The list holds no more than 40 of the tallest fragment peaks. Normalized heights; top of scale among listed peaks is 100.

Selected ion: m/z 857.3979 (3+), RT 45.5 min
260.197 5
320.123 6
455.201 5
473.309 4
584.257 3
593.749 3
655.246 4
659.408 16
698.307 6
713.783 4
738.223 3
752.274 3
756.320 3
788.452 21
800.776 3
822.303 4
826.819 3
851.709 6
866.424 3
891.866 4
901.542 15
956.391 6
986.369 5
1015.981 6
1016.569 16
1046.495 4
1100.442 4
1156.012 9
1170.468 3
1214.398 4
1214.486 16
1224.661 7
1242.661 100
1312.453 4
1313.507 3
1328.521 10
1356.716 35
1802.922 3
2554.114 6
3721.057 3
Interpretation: GFDYGNNAM[Oxidation]DINPEDIESVNVLK [0.99]
Theoretical neutral mass: 2569.1642 Da; Precursor error: +3.0 ppm; Share of listed intensity explained: 76%; Cleavages seen: 12 of 22; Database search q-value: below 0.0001; Protein match: SusC-like TonB-dependent receptor (Fjoh_0403, A5FMY7); Neutral mass: 2569.172 Da; Stretches of unproven order: G1-D3, Y4-G5, N6-A8, D10-I11, P13-E14, S18-V19, N20-V21, L22-K23
Annotation: y2 = 260.197, b3 = 320.123, y4 = 473.309, int PEDIE = 584.257, y6 = 659.408, y7 = 788.452, b8-NH3 = 822.303, precursor-NH3 3+ = 851.709, y15 2+ = 866.424, y8 = 901.542, b9 = 986.369, y18 2+ = 1015.981, y9 = 1016.569, b11 = 1214.486, y11-H2O = 1224.661, y11 = 1242.661, b12 = 1328.521, y12 = 1356.716

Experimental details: The sample was prepared from Flavobacterium johnsoniae. enzyme=trypsin. The instrument was timsTOF Pro.